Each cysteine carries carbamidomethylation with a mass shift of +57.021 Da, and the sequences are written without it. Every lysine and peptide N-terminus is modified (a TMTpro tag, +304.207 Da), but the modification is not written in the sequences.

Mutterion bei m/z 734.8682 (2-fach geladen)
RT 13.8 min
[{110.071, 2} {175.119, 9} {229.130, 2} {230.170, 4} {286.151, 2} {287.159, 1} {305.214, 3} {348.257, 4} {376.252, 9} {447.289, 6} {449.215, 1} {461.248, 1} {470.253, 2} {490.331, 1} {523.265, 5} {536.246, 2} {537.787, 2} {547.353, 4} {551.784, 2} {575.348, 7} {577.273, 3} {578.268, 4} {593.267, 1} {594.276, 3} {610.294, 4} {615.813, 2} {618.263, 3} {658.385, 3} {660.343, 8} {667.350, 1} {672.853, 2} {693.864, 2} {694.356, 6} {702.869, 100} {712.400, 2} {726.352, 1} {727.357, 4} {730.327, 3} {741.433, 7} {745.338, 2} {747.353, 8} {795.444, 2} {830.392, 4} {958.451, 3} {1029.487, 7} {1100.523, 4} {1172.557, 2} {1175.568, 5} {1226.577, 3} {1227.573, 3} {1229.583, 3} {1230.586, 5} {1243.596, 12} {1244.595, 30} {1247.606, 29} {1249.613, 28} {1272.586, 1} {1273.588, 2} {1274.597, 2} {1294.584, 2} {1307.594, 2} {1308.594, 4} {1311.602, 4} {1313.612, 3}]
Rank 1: AAQM[+15.9949]HSGYQR - confident
Mods: oxidation on M4; Elemental formula: C55[13C]7H98N18[15N]2O19S; Calculated monoisotopic mass: 1467.7213 Da; Precursor mass error: +0.3 ppm; Cleavages seen: 7 of 9; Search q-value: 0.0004; Protein match: RNA-binding protein 14 (RBM14, Q96PK6)
Peak identities:
* 110.071 = immonium H
* 175.119 = y1
* 286.151 = y2-NH3
* 305.214 = intact tag
* 348.257 = a1
* 376.252 = b1
* 447.289 = b2
* 449.215 = y3-NH3
* 523.265 = y4
* 547.353 = a3
* 575.348 = b3
* 593.267 = y5-NH3
* 610.294 = y5
* 658.385 = b4-CH4SO
* 702.869 = parent-CH4SO++
* 726.352 = parent-NH3++
* 730.327 = y6-NH3
* 747.353 = y6
* 795.444 = b5-CH4SO
* 830.392 = y7-CH4SO
* 958.451 = y8-CH4SO
* 1029.487 = y9-CH4SO

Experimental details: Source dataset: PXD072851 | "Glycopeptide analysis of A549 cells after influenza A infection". Conditions of this sample: organism: Homo sapiens; influenza A virus; strain: A549; material: cells; fraction: F14. Proteins were proteolysed with trypsin. The peptide ions were fragmented by HCD.